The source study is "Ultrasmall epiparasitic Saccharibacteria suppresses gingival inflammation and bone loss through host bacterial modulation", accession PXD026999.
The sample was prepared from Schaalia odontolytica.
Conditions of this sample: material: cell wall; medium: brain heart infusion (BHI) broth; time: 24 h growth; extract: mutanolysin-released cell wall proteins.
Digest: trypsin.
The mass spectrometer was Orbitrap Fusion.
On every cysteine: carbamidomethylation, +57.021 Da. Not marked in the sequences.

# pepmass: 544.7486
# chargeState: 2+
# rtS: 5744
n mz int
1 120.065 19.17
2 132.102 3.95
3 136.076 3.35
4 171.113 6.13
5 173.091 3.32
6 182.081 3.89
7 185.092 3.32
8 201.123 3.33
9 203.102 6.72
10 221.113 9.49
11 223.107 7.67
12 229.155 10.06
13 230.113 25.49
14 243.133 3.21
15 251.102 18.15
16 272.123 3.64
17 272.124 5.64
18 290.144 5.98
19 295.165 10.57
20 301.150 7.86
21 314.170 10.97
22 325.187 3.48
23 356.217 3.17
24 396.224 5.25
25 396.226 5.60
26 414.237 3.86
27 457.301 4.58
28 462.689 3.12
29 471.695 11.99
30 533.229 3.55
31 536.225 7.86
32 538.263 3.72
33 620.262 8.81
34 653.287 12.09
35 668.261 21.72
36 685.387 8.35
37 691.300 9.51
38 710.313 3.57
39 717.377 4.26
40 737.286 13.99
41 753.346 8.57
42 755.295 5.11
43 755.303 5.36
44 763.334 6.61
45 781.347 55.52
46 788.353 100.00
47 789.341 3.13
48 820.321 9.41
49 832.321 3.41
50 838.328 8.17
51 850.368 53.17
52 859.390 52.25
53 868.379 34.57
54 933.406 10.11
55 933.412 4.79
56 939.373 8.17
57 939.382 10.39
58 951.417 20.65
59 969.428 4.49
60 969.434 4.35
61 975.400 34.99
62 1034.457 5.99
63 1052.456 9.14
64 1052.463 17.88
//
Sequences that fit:
  IGETHDGASTT (low)
  LGETHDGASTT (low)
Observed mass: 1087.483 Da
Labelled peaks, assuming the first:
m/z 120.065: y1
m/z 221.113: y2
m/z 789.341: y8
m/z 975.400: y10
m/z 171.113: b2
m/z 538.263: b5
m/z 653.287: b6
m/z 710.313: b7
m/z 781.347: b8
m/z 868.379: b9
m/z 969.428: b10
m/z 203.102: y2-H2O
m/z 763.334: b8-H2O
m/z 850.368: b9-H2O
m/z 951.417: b10-H2O